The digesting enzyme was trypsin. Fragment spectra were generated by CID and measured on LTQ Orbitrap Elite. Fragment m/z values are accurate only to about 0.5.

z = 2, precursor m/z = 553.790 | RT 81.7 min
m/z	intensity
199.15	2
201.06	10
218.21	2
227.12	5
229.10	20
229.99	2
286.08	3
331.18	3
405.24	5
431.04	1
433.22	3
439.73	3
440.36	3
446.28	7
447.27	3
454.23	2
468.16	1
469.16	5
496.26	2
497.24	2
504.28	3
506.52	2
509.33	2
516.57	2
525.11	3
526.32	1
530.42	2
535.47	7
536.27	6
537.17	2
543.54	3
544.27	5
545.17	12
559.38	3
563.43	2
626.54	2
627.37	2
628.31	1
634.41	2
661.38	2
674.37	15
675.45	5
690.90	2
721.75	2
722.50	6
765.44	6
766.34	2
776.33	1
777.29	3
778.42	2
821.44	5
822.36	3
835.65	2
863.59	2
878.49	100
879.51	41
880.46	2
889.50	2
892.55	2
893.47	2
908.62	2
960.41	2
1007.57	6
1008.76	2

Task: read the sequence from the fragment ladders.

Precursor (2+) at m/z 553.790: neutral mass 1105.565 Da.

y series | from C-terminus | start H2O + H+ (19.018):
y? 331.18: +312.16 = tentatively R + R
y? 446.28: +115.10 = D
y? 559.38: +113.10 = L/I
y? 674.37: +114.99 = D
y? 821.44: +147.07 = F
y? 878.49: +57.05 = G
y? 1007.57: +129.08 = E
Gap between the last y ion and the whole peptide (MH+): 99.00 = V

b series, read from the N-terminus, beginning at a proton (1.007):
b2 229.10: +228.09 = possibly D + L/I, or E + V, or M + P, or N + N (order not shown)
b3 286.08: +56.98 = G
b4 433.22: +147.14 = F
b? 776.33: +343.11 = a stretch that the mass alone does not identify
b? 889.50: +113.17 = L/I
Going from the last b ion to the whole peptide (MH+ minus water): 199.06 = possibly A + K/Q (order not shown)

Partial sequence: VEGFDLDL[199.06 Da]. Leu and Ile weigh the same, so both are written L.

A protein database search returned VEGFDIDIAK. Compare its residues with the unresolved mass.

AK accounts for the 199.06 gap (calc. 199.132).
Whole peptide: calculated 1105.566 Da, measured 1105.565.

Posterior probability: 0.99
Assignments:
331.18 y(3)
446.28 y(4)
559.38 y(5)
674.37 y(6)
821.44 y(7)
878.49 y(8)
439.73 y(8)^2
1007.57 y(9)
504.28 y(9)^2
229.10 b(2)
286.08 b(3)
433.22 b(4)
776.33 b(7)
889.50 b(8)
405.24 a(4)
201.06 a(2) or y(2)-17
447.27 y(4)+i
675.45 y(6)+i
822.36 y(7)+i
879.51 y(8)+i
1008.76 y(9)+i